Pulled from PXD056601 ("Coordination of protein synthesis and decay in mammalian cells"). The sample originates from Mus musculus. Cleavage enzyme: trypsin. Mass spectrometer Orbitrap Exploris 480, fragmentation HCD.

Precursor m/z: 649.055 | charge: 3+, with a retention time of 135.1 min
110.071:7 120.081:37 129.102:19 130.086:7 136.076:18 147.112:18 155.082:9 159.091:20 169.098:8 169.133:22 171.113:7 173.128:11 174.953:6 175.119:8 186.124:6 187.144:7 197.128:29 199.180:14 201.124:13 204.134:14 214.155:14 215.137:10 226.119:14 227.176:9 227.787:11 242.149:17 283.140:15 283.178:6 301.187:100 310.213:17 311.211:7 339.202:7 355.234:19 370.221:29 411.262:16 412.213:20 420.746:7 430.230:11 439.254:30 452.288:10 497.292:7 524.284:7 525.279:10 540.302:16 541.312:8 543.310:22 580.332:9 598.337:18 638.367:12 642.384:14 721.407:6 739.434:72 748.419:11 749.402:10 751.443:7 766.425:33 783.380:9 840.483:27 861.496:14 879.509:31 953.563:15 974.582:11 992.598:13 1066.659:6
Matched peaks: [(147.112, "y1"), (204.134, "y2"), (301.187, "y3"), (430.230, "y4"), (543.310, "y5"), (642.384, "y6"), (739.434, "y7"), (370.221, "y7(2+)"), (840.483, "y8"), (420.746, "y8(2+)"), (953.563, "y9"), (1066.659, "y10"), (242.149, "b2"), (355.234, "b3"), (541.312, "b4"), (598.337, "b5"), (766.425, "b7"), (879.509, "b8"), (992.598, "b9"), (129.102, "y1-18"), (130.086, "y1-17"), (186.124, "y2-18"), (283.178, "y3-18"), (524.284, "b4-17"), (580.332, "b5-18"), (748.419, "b7-18"), (749.402, "b7-17"), (861.496, "b8-18"), (974.582, "b9-18"), (214.155, "a2"), (155.082, "internal GP"), (169.098, "internal PA"), (169.133, "internal PV-28"), (187.144, "internal IT-28"), (197.128, "internal PV"), (199.180, "internal LL-28"), (215.137, "internal IT"), (226.119, "internal GPA"), (227.176, "internal LL"), (310.213, "internal PVL"), (339.202, "internal GPAL"), (411.262, "internal ITPV"), (439.254, "internal PVLE"), (159.091, "imm(W)")]
Candidates, best first:
1) QLLWGPALLITPVLEPGK: 0.99
Modified residues: none | Elemental formula: C94H153N21O23 | Monoisotopic mass: 1944.1448 Da | Intensity explained: 77% | Protein: Lysosomal alpha-glucosidase (Gaa, P70699) | Residues: 743-760 | Order not fixed by the main ion series: Q1-L2, P6-A7